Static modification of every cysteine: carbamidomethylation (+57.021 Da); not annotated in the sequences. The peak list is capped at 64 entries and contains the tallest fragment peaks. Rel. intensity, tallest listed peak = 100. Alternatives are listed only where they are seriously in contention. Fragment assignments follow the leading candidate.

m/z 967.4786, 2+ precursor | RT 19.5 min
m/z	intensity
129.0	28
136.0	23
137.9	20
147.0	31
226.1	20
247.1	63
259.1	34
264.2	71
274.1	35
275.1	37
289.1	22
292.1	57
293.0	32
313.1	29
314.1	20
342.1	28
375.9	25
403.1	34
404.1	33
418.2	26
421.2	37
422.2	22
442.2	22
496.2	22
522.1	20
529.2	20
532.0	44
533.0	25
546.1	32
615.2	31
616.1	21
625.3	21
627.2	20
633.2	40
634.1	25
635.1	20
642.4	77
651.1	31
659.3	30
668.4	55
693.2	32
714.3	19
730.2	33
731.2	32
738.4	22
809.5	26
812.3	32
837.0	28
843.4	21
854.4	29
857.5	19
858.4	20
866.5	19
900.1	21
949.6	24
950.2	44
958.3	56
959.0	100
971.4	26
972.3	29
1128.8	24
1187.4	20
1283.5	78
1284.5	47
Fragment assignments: 129.0 = y1-H2O+, 136.0 = Imm-Y, 147.0 = y1+, 264.2 = a2+, 274.1 = b2-H2O+, 289.1 = y3+, 292.1 = b2+, 403.1 = b3-H2O+, 418.2 = y4+, 421.2 = b3+, 522.1 = a4+, 529.2 = y5-NH3+, 532.0 = b4-H2O+, 546.1 = y5+, 633.2 = b5-H2O+, 642.4 = y12++, 651.1 = b5+, 659.3 = y6+, 693.2 = y13++, 730.2 = y7+, 843.4 = y8+, 958.3 = precursor-H2O++, 971.4 = y9+, 1187.4 = b10-NH3+, 1283.5 = y12+, 1284.5 = y12+ isotope
Possible sequences:
  QYEETPSQQLALQEAAK - 0.99
PTMs: none
Elemental formula: C83H132N22O31
Calculated monoisotopic mass: 1932.9429 Da
Error: -0.1 ppm
Bonds covered: 12 of 16
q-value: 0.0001
Protein: LD25151p (Zif, Q9VI24)
Residues: 179-195
Taxon: Drosophila melanogaster
Neutral mass: 1932.943 Da
Order taken from the database: Q1-Y2, P6-Q8

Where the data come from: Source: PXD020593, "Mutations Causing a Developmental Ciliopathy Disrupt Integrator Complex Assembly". The study covers Drosophila melanogaster and Homo sapiens. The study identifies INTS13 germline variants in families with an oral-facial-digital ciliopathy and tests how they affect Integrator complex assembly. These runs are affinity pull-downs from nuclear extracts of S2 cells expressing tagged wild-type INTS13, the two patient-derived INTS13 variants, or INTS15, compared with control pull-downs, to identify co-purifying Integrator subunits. The digesting enzyme was trypsin. The mass spectrometer used for acquisition was Orbitrap Fusion. Fragment masses are of low resolution, good to about 0.5 m/z.